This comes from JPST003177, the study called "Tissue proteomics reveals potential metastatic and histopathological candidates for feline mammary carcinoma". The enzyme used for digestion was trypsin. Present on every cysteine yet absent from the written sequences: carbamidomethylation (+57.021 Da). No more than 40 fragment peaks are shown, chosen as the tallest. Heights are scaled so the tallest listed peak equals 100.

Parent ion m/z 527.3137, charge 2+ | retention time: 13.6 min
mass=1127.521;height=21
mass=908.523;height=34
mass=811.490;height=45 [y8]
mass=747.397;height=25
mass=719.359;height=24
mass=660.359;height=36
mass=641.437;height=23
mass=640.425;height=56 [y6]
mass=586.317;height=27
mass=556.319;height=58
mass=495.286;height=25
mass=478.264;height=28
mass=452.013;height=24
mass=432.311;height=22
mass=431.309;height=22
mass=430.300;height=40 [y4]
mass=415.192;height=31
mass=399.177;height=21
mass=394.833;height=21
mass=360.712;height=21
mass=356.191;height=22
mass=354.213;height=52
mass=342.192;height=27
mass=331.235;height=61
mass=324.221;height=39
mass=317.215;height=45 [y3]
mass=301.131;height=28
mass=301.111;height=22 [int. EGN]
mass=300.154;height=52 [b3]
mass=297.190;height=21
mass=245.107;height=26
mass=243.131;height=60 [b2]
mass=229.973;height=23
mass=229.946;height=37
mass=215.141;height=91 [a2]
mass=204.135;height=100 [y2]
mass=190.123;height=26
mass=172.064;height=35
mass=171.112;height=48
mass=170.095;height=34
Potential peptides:
- LEGNPIILGK (0.99)
Formula: C48H84N12O14 | Calculated monoisotopic mass: 1052.6230 Da | Precursor mass error: -9.6 ppm | Explained intensity: 35% | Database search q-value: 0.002